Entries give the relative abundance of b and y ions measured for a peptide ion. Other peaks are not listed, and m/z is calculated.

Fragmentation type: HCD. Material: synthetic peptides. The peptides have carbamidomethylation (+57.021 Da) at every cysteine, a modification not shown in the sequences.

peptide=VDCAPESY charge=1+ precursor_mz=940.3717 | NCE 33
182.0812	7	y1
215.1026	8	b2
269.1132	14	y2
375.1333	27	b3
398.1558	4	y3
446.1704	8	b4
495.2086	100	y4
543.2231	2	b5
566.2457	9	y5
672.2657	1	b6
759.2978	1	b7

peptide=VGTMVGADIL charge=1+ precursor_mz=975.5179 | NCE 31
258.1448	42	b3
389.1853	100	b4
488.2537	34	b5
587.3399	12	y6
616.3123	11	b7
731.3392	50	b8
844.4233	8	b9

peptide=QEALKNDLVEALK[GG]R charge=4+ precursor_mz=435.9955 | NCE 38
175.1190	84	y1
258.1085	11	b2
265.6741	3	y3 2+
329.1456	11	b3
417.2568	86	y2
442.2296	7	b4
529.3036	2	y8 2+
530.3409	58	y3
538.3054	3	y13 3+
570.3246	13	b5
601.3780	100	y4
730.4206	83	y5
799.3945	7	b7
829.4890	14	y6
912.4785	5	b8
1057.6000	3	y8

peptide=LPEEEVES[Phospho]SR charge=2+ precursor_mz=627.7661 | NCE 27
175.1190	5	y1
211.1441	18	b2
262.1510	22	y2
340.1867	11	b3
429.1494	5	y3
469.2293	9	b4
558.1920	5	y4
571.2241	100	y9 2+
598.2719	10	b5
657.2604	8	y5
697.3403	6	b6
786.3029	6	y6
826.3829	2	b7
915.3455	10	y7
1044.3882	17	y8
1141.4409	7	y9

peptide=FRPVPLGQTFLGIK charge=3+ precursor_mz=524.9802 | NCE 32
147.1128	7	y1
250.6526	4	b4 2+
260.1969	2	y2
299.1790	82	b5 2+
304.1768	6	b2
317.2183	16	y3
339.7129	1	y6 2+
355.7210	4	b6 2+
384.2318	6	b7 2+
401.2296	4	b3
430.3024	13	y4
448.2610	3	b8 2+
498.7849	2	b9 2+
500.2980	100	b4
537.3213	4	y10 2+
577.3708	15	y5
597.3508	1	b5
678.4185	32	y6
710.4348	21	b6
767.4563	14	b7
806.4771	8	y7
863.4985	35	y8
895.5148	4	b8
976.5826	5	y9

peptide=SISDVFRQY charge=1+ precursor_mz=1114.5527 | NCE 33
201.1234	9	b2
288.1554	2	b3
310.1397	5	y2
403.1823	26	b4
466.2408	7	y3
502.2508	12	b5
613.3093	8	y4
649.3192	2	b6
712.3777	100	y5
805.4203	37	b7
827.4046	7	y6
914.4366	3	y7
933.4789	14	b8

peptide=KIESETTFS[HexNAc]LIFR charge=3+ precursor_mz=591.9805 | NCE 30
175.1190	58	y1
242.1863	100	b2
322.1874	83	y2
371.2289	100	b3
435.2714	83	y3
985.5353	83	y6

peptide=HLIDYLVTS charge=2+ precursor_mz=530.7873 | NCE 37
106.0499	15	y1
207.0975	72	y2
251.1503	51	b2
306.1660	1	y3
364.2343	17	b3
378.2080	1	b6 2+
478.2660	2	b8 2+
479.2613	39	b4
642.3246	100	b5
755.4086	58	b6
854.4771	9	b7

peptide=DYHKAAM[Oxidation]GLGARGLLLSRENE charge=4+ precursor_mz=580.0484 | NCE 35
148.0604	18	y1
262.1034	3	y2
279.0975	6	b2
308.1479	3	b5 2+
343.6665	5	b6 2+
374.1852	3	y6 2+
416.1565	18	b3
430.7273	4	y7 2+
445.6949	4	b8 2+
486.5821	4	b14 3+
502.2369	3	b9 2+
524.2768	4	b15 3+
544.2514	5	b4
593.8306	4	y10 2+
615.2885	5	b5
629.3491	8	y11 2+
634.2791	27	y5
634.6790	21	y18 3+
657.8599	100	y12 2+
680.3654	41	y19 3+
686.3256	5	b6
714.4019	17	y13 2+
729.3695	8	b14 2+
742.9126	69	y14 2+
747.3632	17	y6
785.9116	6	b15 2+
816.4303	4	y15 2+
851.9489	4	y16 2+
860.4472	4	y7
887.4674	14	y17 2+
951.5149	3	y18 2+
1030.5527	3	y9

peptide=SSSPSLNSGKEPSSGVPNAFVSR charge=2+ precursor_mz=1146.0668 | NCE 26
175.1190	6	y1
262.1510	7	y2
361.2194	6	y3
508.2878	9	y4
673.3151	4	b7
760.3472	7	b8
790.4206	68	y7
817.3687	4	b9
866.9343	12	y17 2+
923.4763	9	y18 2+
945.4636	8	b10
1015.5187	48	y20 2+
1033.5425	7	y10
1059.0109	17	b22 2+
1074.5062	54	b11
1217.6273	100	y12
1346.6699	37	y13
1501.7129	26	b16
1531.7864	10	y15
1618.8184	8	y16
1732.8613	10	y17

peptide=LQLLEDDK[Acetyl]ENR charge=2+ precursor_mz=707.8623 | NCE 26
175.1190	2	y1
242.1499	100	b2
289.1619	6	y2
355.2340	51	b3
418.2045	5	y3
468.3181	7	b4
474.2069	1	y7 2+
530.7489	3	y8 2+
587.2910	10	y9 2+
588.3100	9	y4
597.3607	3	b5
651.3203	7	y10 2+
703.3369	12	y5
818.3639	30	y6
947.4065	64	y7
1060.4906	62	y8
1173.5746	90	y9

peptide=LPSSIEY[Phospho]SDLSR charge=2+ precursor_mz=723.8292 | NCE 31
175.1190	8	y1
211.1441	13	b2
262.1510	6	y2
298.1761	6	b3
375.2350	15	y3
385.2082	9	b4
475.1868	3	y7 2+
490.2620	3	y4
498.2922	2	b5
531.7288	5	y8 2+
577.2940	11	y5
618.7608	2	y10 2+
627.3348	3	b6
667.2872	100	y11 2+
820.3237	21	y6
949.3663	39	y7
1062.4503	21	y8
1072.4235	4	b9
1149.4824	28	y9
1236.5144	46	y10
1333.5671	7	y11

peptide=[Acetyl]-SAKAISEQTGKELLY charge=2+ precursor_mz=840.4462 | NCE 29
182.0812	8	y1
295.1652	22	y2
329.1819	25	b3
400.2191	100	b4
513.3031	79	b5
537.2919	3	y4
600.3351	12	b6
636.8251	75	b12 2+
665.3868	5	y5
693.3672	78	b13 2+
722.4083	12	y6
729.3777	11	b7
740.4063	9	y13 2+
749.9092	41	b14 2+
775.9249	6	y14 2+
823.4560	13	y7
857.4363	15	b8
951.5146	11	y8
958.4840	18	b9
1015.5055	9	b10
1080.5571	8	y9
1143.6005	15	b11
1167.5892	43	y10
1272.6431	10	b12
1280.6732	21	y11
1351.7103	20	y12
1385.7271	13	b13

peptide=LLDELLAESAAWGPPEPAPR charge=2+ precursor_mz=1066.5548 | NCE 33
175.1190	5	y1
227.1754	16	b2
272.1717	27	y2
342.2024	20	b3
343.2088	4	y3
440.2616	67	y4
471.2449	53	b4
569.3042	2	y5
584.3290	24	b5
666.3569	7	y6
697.4131	7	b6
763.4097	91	y7
768.4502	6	b7
820.4312	100	y8
897.4928	4	b8
984.5248	2	b9
1006.5105	54	y9
1077.5476	41	y10
1126.5990	2	b11
1148.5847	26	y11
1235.6167	46	y12
1364.6593	37	y13
1369.6998	2	b13
1435.6964	51	y14
1548.7805	25	y15
1661.8646	3	y16